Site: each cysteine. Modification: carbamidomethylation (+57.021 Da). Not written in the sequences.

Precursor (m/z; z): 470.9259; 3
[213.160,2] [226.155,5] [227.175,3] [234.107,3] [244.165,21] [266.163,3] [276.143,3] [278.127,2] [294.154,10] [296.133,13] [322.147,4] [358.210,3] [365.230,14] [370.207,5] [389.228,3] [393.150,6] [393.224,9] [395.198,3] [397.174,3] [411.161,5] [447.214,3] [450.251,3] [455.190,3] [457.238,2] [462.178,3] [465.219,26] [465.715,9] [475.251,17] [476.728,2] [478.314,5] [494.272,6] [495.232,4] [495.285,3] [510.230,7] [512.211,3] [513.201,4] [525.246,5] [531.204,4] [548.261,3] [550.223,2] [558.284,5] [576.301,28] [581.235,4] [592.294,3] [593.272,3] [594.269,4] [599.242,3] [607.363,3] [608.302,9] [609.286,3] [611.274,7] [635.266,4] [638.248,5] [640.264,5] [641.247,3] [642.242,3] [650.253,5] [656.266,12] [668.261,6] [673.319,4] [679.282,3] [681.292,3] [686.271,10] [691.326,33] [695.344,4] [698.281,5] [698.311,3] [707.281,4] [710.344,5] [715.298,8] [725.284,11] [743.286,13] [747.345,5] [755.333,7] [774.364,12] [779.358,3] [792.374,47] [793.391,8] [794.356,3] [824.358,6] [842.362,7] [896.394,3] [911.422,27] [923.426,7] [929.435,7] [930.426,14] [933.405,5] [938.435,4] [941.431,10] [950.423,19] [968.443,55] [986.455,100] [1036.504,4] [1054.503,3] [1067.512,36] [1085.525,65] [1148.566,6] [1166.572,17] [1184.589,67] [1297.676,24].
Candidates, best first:
#1 IIVVGHTDTSGSPK: very strong, 99%
Modifications: none
Chemical formula: C61H103N17O21
Precursor mass error: +3.1 ppm
Share of listed intensity explained: 64%
Backbone bonds with an ion: 10 of 13
Taxon: Caulobacter vibrioides
Fragment annotation: {"213.16": "internal-IV", "226.16": "y2-H2O", "227.18": "b2", "244.17": "y2", "278.13": "internal-GHT-H2O", "294.15": "internal-VGH", "296.13": "internal-GHT", "370.21": "y4-H2O", "393.22": "internal-VVGH", "411.16": "internal-GHTD", "455.19": "internal-HTDT", "457.24": "y5-H2O", "465.22": "y9^2", "475.25": "y5", "558.28": "y6-H2O", "576.30": "y6", "673.32": "y7-H2O", "691.33": "y7", "774.36": "y8-H2O", "792.37": "y8", "911.42": "y9-H2O", "929.44": "y9", "968.44": "y10-H2O", "986.46": "y10", "1067.51": "y11-H2O", "1085.53": "y11", "1166.57": "y12-H2O", "1184.59": "y12", "1297.68": "y13"}

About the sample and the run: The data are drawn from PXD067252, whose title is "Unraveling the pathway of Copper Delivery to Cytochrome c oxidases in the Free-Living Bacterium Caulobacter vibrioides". The material is from Caulobacter vibrioides NA1000. The sample: strain: NA1000; material: whole cells. The digestion used trypsin. Instrument | timsTOF Pro.